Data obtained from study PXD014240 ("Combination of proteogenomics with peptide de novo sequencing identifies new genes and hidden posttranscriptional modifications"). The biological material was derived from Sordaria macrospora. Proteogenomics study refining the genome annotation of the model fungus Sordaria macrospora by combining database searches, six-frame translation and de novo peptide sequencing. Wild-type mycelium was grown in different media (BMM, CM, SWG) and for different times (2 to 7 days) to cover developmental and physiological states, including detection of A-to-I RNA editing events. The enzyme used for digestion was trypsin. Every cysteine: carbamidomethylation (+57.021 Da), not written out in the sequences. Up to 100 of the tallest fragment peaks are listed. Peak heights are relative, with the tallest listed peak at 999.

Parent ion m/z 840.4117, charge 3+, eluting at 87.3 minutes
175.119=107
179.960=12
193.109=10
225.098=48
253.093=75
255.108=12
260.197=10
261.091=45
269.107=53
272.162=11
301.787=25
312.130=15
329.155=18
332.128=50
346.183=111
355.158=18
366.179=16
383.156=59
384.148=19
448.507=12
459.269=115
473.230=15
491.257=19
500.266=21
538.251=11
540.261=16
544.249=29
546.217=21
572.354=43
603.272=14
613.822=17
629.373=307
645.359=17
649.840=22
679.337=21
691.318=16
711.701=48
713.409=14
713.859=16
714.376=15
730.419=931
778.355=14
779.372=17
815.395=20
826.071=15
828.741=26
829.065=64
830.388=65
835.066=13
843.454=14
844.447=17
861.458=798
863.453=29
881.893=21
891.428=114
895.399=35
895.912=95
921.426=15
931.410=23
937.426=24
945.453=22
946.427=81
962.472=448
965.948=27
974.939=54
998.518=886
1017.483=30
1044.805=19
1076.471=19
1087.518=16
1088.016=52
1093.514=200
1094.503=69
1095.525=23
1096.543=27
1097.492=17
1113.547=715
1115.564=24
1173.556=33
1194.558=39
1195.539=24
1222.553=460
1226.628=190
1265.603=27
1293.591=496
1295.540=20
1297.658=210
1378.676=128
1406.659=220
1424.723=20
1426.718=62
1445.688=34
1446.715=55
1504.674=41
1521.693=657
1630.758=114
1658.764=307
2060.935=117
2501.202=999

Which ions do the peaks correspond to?
175.119 y1 +R
346.183 y3 +GN
459.269 y4 +L
572.354 y5 +L
629.373 y6 +G
730.419 y7 +T
861.458 y8 +M
998.518 y9 +H
1113.547 y10 +D
1226.628 y11 +I
613.822 y11(2+)
1297.658 y12 +A
1426.718 y13 +E
713.859 y13(2+)
779.372 y14(2+) +M
544.249 b5
691.318 b6 +F
778.355 b7 +S
891.428 b8 +L
962.472 b9 +A
1093.514 b10 +M
1222.553 b11 +E
1293.591 b12 +A
1406.659 b13 +I
1521.693 b14 +D
1658.764 b15 +H
895.399 b16(2+) +M
2060.935 b19 +TGL
1087.518 b20(2+) +L
329.155 y3-NH3
843.454 y8-H2O
844.447 y8-NH3
491.257 y9-NH3(2+)
1095.525 y10-H2O
1194.558 y22-NH3(2+)
255.108 b3-H2O
945.453 b9-NH3
473.230 b9-NH3(2+)
1076.471 b10-NH3
538.251 b10-H2O(2+)
603.272 b11-NH3(2+)
1504.674 b14-NH3
937.426 b17-NH3(2+)
1378.676 a13
1630.758 a15
225.098 DH-CO internal
253.093 DH internal
261.091 ME internal
269.107 HM internal
272.162 SLA internal
332.128 AME internal
366.179 IDH internal

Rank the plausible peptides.
NGTDRFSLAMEAIDHMTGLLGNR 0.99

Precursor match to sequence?
Error +3.0 ppm vs. calculated m/z 840.4092.

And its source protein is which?
Phosphoketolase (SMACR_06396, A0A8S8ZI62), residues 751 to 773.